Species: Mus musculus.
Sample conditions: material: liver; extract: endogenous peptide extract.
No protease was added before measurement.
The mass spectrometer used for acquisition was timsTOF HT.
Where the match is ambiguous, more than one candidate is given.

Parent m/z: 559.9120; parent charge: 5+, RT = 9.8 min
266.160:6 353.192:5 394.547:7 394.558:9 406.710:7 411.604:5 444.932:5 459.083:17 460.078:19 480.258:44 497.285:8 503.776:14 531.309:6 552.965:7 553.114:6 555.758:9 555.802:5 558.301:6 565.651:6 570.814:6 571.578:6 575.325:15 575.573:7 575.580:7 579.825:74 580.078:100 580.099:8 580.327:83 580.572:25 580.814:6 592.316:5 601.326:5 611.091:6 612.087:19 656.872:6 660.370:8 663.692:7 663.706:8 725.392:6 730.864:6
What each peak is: 266.160 b2 | 480.258 b4 | 555.802 y9^2+ | 725.392 y6
Interpretation: HKVDPRKDAHSTLLSKKETSNLYK
Certainty: 0.60
Observed mass: 2794.524 Da